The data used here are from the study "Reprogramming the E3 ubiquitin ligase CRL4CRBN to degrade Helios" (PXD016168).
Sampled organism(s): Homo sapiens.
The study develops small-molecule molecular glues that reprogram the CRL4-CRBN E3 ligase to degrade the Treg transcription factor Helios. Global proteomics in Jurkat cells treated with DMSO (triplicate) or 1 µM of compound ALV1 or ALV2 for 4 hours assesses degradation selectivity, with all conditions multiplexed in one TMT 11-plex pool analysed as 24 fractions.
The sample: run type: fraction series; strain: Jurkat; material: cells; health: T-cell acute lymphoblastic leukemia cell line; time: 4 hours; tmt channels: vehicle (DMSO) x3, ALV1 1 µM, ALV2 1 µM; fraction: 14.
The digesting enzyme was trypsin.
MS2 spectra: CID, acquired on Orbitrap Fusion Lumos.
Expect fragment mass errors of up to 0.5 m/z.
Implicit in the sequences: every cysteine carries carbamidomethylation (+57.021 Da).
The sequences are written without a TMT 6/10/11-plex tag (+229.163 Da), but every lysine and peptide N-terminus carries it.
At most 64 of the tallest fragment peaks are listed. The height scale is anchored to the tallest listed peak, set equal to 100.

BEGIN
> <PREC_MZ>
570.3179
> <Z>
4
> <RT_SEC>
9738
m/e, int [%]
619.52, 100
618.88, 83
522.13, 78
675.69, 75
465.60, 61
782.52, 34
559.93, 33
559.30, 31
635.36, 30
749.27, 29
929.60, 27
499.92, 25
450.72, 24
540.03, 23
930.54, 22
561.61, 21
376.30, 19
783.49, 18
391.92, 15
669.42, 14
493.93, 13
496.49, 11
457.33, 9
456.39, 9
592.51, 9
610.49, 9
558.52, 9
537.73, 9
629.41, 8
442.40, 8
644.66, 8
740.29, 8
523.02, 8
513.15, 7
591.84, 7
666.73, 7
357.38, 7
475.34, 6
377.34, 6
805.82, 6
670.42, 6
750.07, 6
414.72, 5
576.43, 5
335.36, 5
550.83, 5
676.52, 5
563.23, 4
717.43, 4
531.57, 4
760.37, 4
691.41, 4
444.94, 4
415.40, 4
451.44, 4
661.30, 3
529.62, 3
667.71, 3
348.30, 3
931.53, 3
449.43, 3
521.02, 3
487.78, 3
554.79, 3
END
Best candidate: LNPDLFITGSYDHTVK (99%)
Calculated mass: 2277.2411 Da
Precursor error: +0.6 ppm
Bond coverage: 10 of 15
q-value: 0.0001
Protein: U3 small nucleolar RNA-associated protein 15 homolog (UTP15, Q8TED0)
Order not fixed by the main ion series: L1-N2, P3-D4, T8-G9, Y11-H13
Matched peaks: 376.30 -> y1 | 377.34 -> y1 M+1 | 391.92 -> b5++ | 450.72 -> y10+++ | 457.33 -> b2 | 475.34 -> y2 | 496.49 -> y6++ | 499.92 -> y11+++ | 537.73 -> y12+++ | 540.03 -> y7++ | 558.52 -> y3-H2O | 576.43 -> y3 | 618.88 -> y9++ | 635.36 -> b10-H2O++ | 669.42 -> b4 | 670.42 -> b4 M+1 | 675.69 -> y10++ | 749.27 -> y11++ | 782.52 -> b5 | 929.60 -> b6